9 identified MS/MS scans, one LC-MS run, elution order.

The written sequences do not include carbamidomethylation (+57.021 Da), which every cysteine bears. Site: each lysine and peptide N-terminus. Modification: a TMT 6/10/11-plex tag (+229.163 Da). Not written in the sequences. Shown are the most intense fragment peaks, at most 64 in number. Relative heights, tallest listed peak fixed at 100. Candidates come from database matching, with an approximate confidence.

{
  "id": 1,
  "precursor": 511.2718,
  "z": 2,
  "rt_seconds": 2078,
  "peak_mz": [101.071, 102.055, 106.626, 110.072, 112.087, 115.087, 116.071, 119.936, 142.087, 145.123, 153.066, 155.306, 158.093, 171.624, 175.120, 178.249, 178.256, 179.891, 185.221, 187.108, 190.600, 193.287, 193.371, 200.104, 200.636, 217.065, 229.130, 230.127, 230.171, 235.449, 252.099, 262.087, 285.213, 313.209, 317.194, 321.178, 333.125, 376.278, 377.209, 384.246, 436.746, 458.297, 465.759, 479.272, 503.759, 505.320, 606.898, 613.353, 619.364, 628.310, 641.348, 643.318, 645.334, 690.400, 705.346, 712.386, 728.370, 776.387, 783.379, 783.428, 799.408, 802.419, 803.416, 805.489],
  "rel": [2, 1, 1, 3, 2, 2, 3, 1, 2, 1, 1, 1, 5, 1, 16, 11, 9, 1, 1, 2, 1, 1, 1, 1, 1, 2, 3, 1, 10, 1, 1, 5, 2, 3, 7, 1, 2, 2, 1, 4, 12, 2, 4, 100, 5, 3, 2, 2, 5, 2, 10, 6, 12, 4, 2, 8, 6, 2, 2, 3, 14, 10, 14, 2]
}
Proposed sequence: M(ox)AQEAAR
Reliability: probable, 90%
Calculated monoisotopic mass: 1020.5225 Da | Backbone bonds with an ion: 4 of 6 | Species: Desulfitobacterium hafniense
Fragment ions: 175.120 is y1 | 317.194 is y3 | 645.334 is y6 | 377.209 is b1 | 705.346 is b4 | 776.387 is b5 | 158.093 is y1-NH3 | 229.130 is y2-NH3 | 628.310 is y6-NH3 | 384.246 is b2-CH4SO | 641.348 is b4-CH4SO | 712.386 is b5-CH4SO | 783.428 is b6-CH4SO | 479.272 is p-CH4SO++ | 101.071 is immonium Q | 102.055 is immonium E | 112.087 is immonium R-NH3 | 230.171 is tag ion

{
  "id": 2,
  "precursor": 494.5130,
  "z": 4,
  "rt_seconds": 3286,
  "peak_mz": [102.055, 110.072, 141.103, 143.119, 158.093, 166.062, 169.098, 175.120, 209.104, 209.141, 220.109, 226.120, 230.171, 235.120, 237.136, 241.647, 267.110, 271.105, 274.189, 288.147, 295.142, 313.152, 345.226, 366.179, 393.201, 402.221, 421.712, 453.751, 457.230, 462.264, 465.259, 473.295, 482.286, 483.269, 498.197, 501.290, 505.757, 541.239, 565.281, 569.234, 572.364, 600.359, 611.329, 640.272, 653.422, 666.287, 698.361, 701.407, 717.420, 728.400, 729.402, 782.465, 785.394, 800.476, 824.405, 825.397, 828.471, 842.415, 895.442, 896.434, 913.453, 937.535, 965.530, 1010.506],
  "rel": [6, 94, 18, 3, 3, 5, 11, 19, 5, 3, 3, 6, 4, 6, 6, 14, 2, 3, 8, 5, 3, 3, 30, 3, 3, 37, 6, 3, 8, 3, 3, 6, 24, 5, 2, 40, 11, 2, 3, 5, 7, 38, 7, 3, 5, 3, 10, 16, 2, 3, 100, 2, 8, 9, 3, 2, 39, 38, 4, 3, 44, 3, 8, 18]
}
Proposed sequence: GDVVEVHPAGSSEHAVR
Reliability: secure, 99%
Calculated monoisotopic mass: 1974.0122 Da | Backbone bonds with an ion: 15 of 16 | Species: Desulfitobacterium hafniense
Fragment ions: 175.120 is y1 | 274.189 is y2 | 345.226 is y3 | 482.286 is y4 | 241.647 is y4++ | 611.329 is y5 | 698.361 is y6 | 785.394 is y7 | 393.201 is y7++ | 842.415 is y8 | 421.712 is y8++ | 913.453 is y9 | 457.230 is y9++ | 1010.506 is y10 | 505.757 is y10++ | 402.221 is b2 | 501.290 is b3 | 600.359 is b4 | 729.402 is b5 | 828.471 is b6 | 965.530 is b7 | 483.269 is b7++ | 158.093 is y1-NH3 | 465.259 is y4-NH3 | 824.405 is y8-H2O | 895.442 is y9-H2O | 896.434 is y9-NH3 | 565.281 is y11-H2O++ | 473.295 is a3 | 572.364 is a4 | 701.407 is a5 | 800.476 is a6 | 937.535 is a7 | 141.103 is internal PA-CO | 169.098 is internal PA | 209.104 is internal HA | 209.141 is internal VH-CO | 226.120 is internal PAG | 235.120 is internal HP | 237.136 is internal VH | 267.110 is internal EH | 313.152 is internal PAGS | 366.179 is internal EVH | 102.055 is immonium E | 110.072 is immonium H | 230.171 is tag ion

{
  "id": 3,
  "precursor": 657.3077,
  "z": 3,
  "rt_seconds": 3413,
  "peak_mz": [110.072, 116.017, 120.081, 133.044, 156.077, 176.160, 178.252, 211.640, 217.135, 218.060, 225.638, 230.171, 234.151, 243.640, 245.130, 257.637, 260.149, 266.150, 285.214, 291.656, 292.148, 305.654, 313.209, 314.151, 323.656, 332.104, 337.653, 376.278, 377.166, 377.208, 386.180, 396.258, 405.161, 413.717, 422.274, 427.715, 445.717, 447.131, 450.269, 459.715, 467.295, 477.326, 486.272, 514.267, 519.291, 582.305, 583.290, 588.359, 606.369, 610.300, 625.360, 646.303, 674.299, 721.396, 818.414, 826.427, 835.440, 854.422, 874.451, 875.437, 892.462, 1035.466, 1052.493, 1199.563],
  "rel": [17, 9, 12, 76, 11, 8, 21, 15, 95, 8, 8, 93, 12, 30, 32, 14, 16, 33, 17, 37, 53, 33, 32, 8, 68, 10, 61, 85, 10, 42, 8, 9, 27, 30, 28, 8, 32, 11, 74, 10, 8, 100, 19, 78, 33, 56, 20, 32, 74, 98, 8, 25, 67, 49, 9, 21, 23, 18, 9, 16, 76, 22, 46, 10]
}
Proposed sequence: M(ox)HCPFCGNDETK
Reliability: secure, 99%
Calculated monoisotopic mass: 1968.8898 Da | Backbone bonds with an ion: 11 of 11 | Species: Desulfitobacterium hafniense
Fragment ions: 376.278 is y1 | 477.326 is y2 | 606.369 is y3 | 721.396 is y4 | 835.440 is y5 | 892.462 is y6 | 1052.493 is y7 | 1199.563 is y8 | 377.208 is b1 | 514.267 is b2 | 257.637 is b2++ | 674.299 is b3 | 337.653 is b3++ | 386.180 is b4++ | 459.715 is b5++ | 588.359 is y3-H2O | 818.414 is y5-NH3 | 874.451 is y6-H2O | 875.437 is y6-NH3 | 1035.466 is y7-NH3 | 450.269 is b2-CH4SO | 610.300 is b3-CH4SO | 854.422 is b5-CH4SO | 486.272 is a2 | 646.303 is a3 | 217.135 is internal PF-CO | 218.060 is internal CG | 245.130 is internal PF | 332.104 is internal CGN | 405.161 is internal CPF | 447.131 is internal CGND | 110.072 is immonium H | 120.081 is immonium F | 133.044 is immonium C(cam) | 230.171 is tag ion

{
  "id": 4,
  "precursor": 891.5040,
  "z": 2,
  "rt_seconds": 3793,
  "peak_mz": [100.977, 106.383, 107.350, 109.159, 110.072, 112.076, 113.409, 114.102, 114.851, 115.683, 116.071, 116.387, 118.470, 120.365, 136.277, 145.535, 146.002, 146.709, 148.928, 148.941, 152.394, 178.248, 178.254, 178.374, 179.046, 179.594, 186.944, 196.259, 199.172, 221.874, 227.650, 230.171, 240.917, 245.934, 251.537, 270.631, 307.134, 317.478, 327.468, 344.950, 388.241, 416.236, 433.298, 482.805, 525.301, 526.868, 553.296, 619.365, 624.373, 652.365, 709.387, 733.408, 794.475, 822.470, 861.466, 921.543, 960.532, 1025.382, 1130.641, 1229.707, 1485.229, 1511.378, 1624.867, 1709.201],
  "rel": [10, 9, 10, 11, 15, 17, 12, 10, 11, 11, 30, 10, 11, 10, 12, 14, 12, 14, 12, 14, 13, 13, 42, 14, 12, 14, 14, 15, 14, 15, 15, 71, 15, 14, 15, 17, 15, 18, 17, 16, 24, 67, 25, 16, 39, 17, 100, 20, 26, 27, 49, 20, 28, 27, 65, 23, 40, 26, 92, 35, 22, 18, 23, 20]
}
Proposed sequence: GEHVGLVGANGEGK
Reliability: secure, 99%
Calculated monoisotopic mass: 1780.9837 Da | Backbone bonds with an ion: 9 of 13 | Species: Desulfitobacterium hafniense
Fragment ions: 433.298 is y2 | 619.365 is y4 | 733.408 is y5 | 861.466 is y7 | 960.532 is y8 | 1130.641 is y10 | 1229.707 is y11 | 416.236 is b2 | 553.296 is b3 | 652.365 is b4 | 709.387 is b5 | 822.470 is b6 | 921.543 is b7 | 525.301 is b9++ | 388.241 is a2 | 624.373 is a4 | 794.475 is a6 | 110.072 is immonium H | 230.171 is tag ion

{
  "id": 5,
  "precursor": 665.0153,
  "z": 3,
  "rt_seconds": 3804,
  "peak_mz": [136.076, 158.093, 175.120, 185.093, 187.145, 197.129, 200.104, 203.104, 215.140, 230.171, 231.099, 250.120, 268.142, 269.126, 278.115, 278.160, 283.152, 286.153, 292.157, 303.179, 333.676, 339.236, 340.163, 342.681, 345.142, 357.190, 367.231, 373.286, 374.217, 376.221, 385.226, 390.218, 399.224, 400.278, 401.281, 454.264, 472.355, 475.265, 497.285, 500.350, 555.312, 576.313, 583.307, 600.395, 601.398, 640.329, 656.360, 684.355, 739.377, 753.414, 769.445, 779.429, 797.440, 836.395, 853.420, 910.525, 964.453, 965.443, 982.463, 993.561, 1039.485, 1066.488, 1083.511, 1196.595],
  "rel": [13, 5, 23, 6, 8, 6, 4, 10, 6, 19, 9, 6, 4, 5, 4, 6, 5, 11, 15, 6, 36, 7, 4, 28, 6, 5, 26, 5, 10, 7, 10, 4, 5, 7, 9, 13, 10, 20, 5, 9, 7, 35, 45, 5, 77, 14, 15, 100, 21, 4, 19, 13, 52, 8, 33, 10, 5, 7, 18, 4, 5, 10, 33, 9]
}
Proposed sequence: HSETIITENYTTAQR
Reliability: secure, 99%
Calculated monoisotopic mass: 1992.0115 Da | Backbone bonds with an ion: 14 of 14 | Species: Desulfitobacterium hafniense
Fragment ions: 175.120 is y1 | 303.179 is y2 | 374.217 is y3 | 475.265 is y4 | 576.313 is y5 | 739.377 is y6 | 853.420 is y7 | 982.463 is y8 | 1083.511 is y9 | 1196.595 is y10 | 367.231 is b1 | 454.264 is b2 | 583.307 is b3 | 292.157 is b3++ | 684.355 is b4 | 342.681 is b4++ | 797.440 is b5 | 399.224 is b5++ | 910.525 is b6 | 158.093 is y1-NH3 | 286.153 is y2-NH3 | 357.190 is y3-NH3 | 836.395 is y7-NH3 | 964.453 is y8-H2O | 965.443 is y8-NH3 | 1066.488 is y9-NH3 | 283.152 is b3-H2O++ | 333.676 is b4-H2O++ | 779.429 is b5-H2O | 390.218 is b5-H2O++ | 993.561 is b7-H2O | 497.285 is b7-H2O++ | 339.236 is a1 | 555.312 is a3 | 656.360 is a4 | 769.445 is a5 | 185.093 is internal TT-H2O | 187.145 is internal TI-CO | 197.129 is internal TI-H2O | 200.104 is internal AQ | 203.104 is internal TT | 215.140 is internal TI | 231.099 is internal ET | 250.120 is internal NY-CO | 278.115 is internal NY | 345.142 is internal TEN | 136.076 is immonium Y | 230.171 is tag ion

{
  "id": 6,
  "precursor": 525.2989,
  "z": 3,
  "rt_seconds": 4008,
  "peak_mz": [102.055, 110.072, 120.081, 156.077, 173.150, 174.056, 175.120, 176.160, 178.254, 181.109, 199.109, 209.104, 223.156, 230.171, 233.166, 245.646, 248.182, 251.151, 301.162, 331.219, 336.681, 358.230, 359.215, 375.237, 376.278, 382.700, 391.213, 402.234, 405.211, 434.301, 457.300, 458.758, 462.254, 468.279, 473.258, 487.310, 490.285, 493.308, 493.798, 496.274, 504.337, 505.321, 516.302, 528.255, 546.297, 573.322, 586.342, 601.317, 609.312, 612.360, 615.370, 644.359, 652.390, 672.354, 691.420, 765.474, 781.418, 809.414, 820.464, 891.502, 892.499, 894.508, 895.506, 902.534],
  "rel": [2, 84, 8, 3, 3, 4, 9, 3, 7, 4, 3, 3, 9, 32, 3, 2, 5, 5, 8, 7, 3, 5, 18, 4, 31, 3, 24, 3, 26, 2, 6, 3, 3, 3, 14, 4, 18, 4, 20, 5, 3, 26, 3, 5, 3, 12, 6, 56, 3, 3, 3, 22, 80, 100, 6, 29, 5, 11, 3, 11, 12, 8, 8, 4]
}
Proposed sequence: ENQAHIFEK
Reliability: secure, 99%
Calculated monoisotopic mass: 1572.8666 Da | Backbone bonds with an ion: 8 of 8 | Species: Desulfitobacterium hafniense
Fragment ions: 376.278 is y1 | 505.321 is y2 | 652.390 is y3 | 765.474 is y4 | 902.534 is y5 | 359.215 is b1 | 473.258 is b2 | 601.317 is b3 | 672.354 is b4 | 809.414 is b5 | 405.211 is b5++ | 487.310 is y2-H2O | 331.219 is a1 | 573.322 is a3 | 644.359 is a4 | 781.418 is a5 | 181.109 is internal AH-CO | 209.104 is internal AH | 223.156 is internal HI-CO | 251.151 is internal HI | 102.055 is immonium E | 110.072 is immonium H | 120.081 is immonium F | 230.171 is tag ion

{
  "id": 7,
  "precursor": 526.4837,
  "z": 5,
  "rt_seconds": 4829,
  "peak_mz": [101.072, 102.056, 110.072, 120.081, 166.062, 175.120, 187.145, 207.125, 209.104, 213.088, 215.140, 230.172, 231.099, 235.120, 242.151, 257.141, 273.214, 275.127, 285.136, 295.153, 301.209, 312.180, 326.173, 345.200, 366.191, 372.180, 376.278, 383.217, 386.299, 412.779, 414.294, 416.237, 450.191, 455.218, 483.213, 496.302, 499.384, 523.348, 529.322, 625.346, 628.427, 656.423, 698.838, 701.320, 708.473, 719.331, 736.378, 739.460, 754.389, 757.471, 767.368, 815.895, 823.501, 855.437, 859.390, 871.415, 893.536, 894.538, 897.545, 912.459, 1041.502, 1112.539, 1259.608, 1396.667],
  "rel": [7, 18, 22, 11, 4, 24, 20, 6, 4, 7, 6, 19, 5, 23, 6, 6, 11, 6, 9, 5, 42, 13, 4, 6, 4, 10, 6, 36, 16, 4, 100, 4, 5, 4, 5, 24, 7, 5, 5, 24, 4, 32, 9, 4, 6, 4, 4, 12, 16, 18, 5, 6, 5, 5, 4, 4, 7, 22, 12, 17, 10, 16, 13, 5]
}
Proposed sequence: ALIETLQPHHFAEGTEEIAHR
Reliability: secure, 99%
Calculated monoisotopic mass: 2627.3659 Da | Backbone bonds with an ion: 18 of 20 | Species: Desulfitobacterium hafniense
Fragment ions: 175.120 is y1 | 312.180 is y2 | 383.217 is y3 | 496.302 is y4 | 625.346 is y5 | 754.389 is y6 | 855.437 is y7 | 912.459 is y8 | 1041.502 is y9 | 1112.539 is y10 | 1259.608 is y11 | 1396.667 is y12 | 698.838 is y12++ | 767.368 is y13++ | 815.895 is y14++ | 301.209 is b1 | 414.294 is b2 | 656.423 is b4 | 757.471 is b5 | 295.153 is y2-NH3 | 366.191 is y3-NH3 | 736.378 is y6-H2O | 871.415 is y15-NH3++ | 739.460 is b5-H2O | 273.214 is a1 | 386.299 is a2 | 499.384 is a3 | 628.427 is a4 | 187.145 is internal TL-CO | 207.125 is internal PH-CO | 209.104 is internal AH | 213.088 is internal ET-H2O | 215.140 is internal TL | 231.099 is internal ET | 235.120 is internal PH | 242.151 is internal LQ | 257.141 is internal HF-CO | 275.127 is internal HH | 285.136 is internal HF | 372.180 is internal PHH | 719.331 is internal PHHFAE | 101.072 is immonium Q | 102.056 is immonium E | 110.072 is immonium H | 120.081 is immonium F | 230.172 is tag ion

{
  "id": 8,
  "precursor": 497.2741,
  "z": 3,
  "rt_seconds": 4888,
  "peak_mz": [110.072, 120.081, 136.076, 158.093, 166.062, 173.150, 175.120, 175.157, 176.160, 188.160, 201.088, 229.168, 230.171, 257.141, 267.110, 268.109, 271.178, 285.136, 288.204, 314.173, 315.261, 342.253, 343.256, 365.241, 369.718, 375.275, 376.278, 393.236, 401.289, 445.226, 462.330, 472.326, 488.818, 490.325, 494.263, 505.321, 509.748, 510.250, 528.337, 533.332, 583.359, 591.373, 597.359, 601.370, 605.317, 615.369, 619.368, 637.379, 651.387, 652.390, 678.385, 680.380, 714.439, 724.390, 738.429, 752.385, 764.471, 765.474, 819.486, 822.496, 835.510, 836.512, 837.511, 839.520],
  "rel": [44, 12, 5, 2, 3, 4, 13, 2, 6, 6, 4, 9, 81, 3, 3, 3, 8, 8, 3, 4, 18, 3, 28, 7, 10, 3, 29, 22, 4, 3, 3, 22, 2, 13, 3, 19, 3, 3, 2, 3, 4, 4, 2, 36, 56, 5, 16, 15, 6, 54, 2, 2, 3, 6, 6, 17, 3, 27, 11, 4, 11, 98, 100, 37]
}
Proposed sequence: YPDFHEAIIR
Reliability: secure, 99%
Calculated monoisotopic mass: 1488.7928 Da | Backbone bonds with an ion: 8 of 9 | Species: Desulfitobacterium hafniense
Fragment ions: 175.120 is y1 | 288.204 is y2 | 401.289 is y3 | 472.326 is y4 | 601.370 is y5 | 738.429 is y6 | 369.718 is y6++ | 393.236 is b1 | 605.317 is b3 | 752.385 is b4 | 445.226 is b5++ | 509.748 is b6++ | 158.093 is y1-NH3 | 271.178 is y2-NH3 | 583.359 is y5-H2O | 365.241 is a1 | 724.390 is a4 | 314.173 is internal EAI | 110.072 is immonium H | 120.081 is immonium F | 136.076 is immonium Y | 230.171 is tag ion | 510.250 is b6++ M+1

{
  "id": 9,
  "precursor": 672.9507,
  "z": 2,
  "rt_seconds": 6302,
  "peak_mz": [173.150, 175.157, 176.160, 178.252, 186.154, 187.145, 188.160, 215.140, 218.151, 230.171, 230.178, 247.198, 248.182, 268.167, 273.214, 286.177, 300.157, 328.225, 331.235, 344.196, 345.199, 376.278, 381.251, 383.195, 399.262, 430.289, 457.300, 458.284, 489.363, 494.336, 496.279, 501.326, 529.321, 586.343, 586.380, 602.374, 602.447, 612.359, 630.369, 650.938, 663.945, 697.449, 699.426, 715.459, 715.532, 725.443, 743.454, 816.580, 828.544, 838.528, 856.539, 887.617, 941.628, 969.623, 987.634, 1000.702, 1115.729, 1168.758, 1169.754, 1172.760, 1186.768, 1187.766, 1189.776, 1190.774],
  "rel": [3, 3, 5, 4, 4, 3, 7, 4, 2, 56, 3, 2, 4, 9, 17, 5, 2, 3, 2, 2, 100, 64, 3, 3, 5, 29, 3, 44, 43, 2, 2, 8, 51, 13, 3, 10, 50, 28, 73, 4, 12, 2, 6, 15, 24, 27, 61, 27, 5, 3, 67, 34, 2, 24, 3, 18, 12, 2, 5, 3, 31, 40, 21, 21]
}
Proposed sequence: DIATILIK
Reliability: secure, 99%
Calculated monoisotopic mass: 1343.8794 Da | Backbone bonds with an ion: 7 of 7 | Species: Desulfitobacterium hafniense
Fragment ions: 376.278 is y1 | 489.363 is y2 | 602.447 is y3 | 715.532 is y4 | 816.580 is y5 | 887.617 is y6 | 1000.702 is y7 | 345.199 is b1 | 458.284 is b2 | 529.321 is b3 | 630.369 is b4 | 743.454 is b5 | 856.539 is b6 | 969.623 is b7 | 612.359 is b4-H2O | 725.443 is b5-H2O | 838.528 is b6-H2O | 430.289 is a2 | 501.326 is a3 | 602.374 is a4 | 715.459 is a5 | 828.544 is a6 | 941.628 is a7 | 663.945 is p-H2O++ | 187.145 is internal TI-CO | 215.140 is internal TI | 268.167 is internal IAT-H2O | 286.177 is internal IAT | 328.225 is internal TIL | 399.262 is internal IATI | 230.171 is tag ion

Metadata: The sample analysed here came from Desulfitobacterium hafniense DCB-2. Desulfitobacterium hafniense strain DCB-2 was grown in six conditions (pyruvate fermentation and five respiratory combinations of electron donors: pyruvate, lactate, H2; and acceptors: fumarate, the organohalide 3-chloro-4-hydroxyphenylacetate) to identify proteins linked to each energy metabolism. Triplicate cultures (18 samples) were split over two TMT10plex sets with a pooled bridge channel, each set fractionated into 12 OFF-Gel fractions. Recorded for this sample: strain: DCB-2; material: cells; extract: OFF-Gel peptide fraction; fraction: 05. The proteins underwent trypsin digestion. How were the spectra acquired? On Orbitrap Fusion Lumos, using HCD.